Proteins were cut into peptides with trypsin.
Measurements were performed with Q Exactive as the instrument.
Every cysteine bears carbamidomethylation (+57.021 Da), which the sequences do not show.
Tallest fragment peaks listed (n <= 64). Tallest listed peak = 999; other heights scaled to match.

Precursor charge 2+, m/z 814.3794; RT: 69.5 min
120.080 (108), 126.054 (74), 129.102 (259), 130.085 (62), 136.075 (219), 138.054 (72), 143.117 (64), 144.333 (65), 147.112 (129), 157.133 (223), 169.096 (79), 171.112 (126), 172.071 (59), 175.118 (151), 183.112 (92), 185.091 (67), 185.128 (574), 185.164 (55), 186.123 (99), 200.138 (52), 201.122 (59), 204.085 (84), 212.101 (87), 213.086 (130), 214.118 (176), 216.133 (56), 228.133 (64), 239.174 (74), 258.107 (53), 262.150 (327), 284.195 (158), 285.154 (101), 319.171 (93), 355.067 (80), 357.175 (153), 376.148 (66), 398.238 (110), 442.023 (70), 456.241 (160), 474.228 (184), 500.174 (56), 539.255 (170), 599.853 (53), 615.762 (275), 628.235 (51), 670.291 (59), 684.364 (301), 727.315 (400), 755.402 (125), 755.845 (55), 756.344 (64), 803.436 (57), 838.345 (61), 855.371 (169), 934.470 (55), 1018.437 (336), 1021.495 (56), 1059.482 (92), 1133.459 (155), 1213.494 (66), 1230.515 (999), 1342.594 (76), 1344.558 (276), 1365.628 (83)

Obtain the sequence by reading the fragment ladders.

Precursor at m/z 814.3794 and 2+, hence neutral mass 1626.744 Da.

From the C-terminus, the y series, with water plus one proton (19.018) as its origin:
y1 175.118: +156.100 = R
y2 262.150: +87.032 = S
y3 319.171: +57.021 = G
y5 539.255: +220.084 = perhaps G + Y (order unknown)
y6 670.291: +131.036 = M
y7 727.315: +57.024 = G
y8 855.371: +128.056 = Q
y9 1018.437: +163.066 = Y
y10 1133.459: +115.022 = D
y11 1230.515: +97.056 = P
y12 1344.558: +114.043 = N
The last y ion falls 283.19 short of MH+, which corresponds to a stretch of undetermined residues

b-ion series, N-terminus onward, starting at 1.007 (a proton):
b2 185.128: +184.121 = perhaps A + L/I (order unknown)
b3 284.195: +99.067 = V
b4 398.238: +114.043 = N

Sequence with mass gaps: <184.121>VNPDYQGM<220.084>GSR.

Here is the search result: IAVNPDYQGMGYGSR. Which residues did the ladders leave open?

Gap 184.121 -> IA (184.121)
Gap 220.084 -> GY (220.085)
Whole peptide: calculated 1626.746 Da, measured 1626.744.

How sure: very high
Fragment assignments:
1230.515 → y11+
185.128 → b2+
727.315 → y7+
1018.437 → y9+
262.150 → y2+
1344.558 → y12+
615.762 → y11++
157.133 → a2+
136.075 → immonium Y
214.118 → internal VN
539.255 → y5+
855.371 → y8+
284.195 → b3+
1133.459 → y10+
175.118 → y1+
213.086 → internal PD
171.112 → internal AV
398.238 → b4+
285.154 → internal AVN
186.123 → internal VN-CO
319.171 → y3+
212.101 → internal NP
185.091 → internal PD-CO
1213.494 → y11-NH3+
376.148 → internal PDY
143.117 → internal AV-CO
838.345 → y8-NH3+
670.291 → y6+